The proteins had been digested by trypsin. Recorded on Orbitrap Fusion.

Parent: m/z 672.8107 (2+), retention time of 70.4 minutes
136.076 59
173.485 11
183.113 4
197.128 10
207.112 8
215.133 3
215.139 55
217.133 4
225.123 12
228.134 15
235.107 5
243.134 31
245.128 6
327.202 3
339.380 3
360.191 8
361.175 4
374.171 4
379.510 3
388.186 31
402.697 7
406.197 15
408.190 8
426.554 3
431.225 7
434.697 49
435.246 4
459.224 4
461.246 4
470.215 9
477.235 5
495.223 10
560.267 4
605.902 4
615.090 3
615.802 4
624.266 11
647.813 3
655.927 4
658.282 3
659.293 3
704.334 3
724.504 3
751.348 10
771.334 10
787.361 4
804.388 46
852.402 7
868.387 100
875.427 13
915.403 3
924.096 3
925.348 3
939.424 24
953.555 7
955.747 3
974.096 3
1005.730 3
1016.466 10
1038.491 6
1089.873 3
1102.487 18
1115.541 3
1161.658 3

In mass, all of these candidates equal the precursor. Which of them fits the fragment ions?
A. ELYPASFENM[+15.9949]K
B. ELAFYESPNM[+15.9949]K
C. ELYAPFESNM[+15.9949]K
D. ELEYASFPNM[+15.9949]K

The answer is C.

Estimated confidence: 99%
Fragment matches: y3 (408.190), y4 (495.223), y5 (624.266), y6 (771.334), y7 (868.387), y7^2+ (434.697), y8 (939.424), y8^2+ (470.215), y9 (1102.487), b2 (243.134), b3 (406.197), b4 (477.235), y4-64 (431.225), y5-64 (560.267), y7-64 (804.388), y7-64^2+ (402.697), y8-64 (875.427), y9-64 (1038.491), b2-18 (225.123), b3-18 (388.186), b4-18 (459.224), a2 (215.139), int YA-28 (207.112), int PF-28 (217.133), int YA (235.107), int PF (245.128), int PFE (374.171), immonium Y (136.076)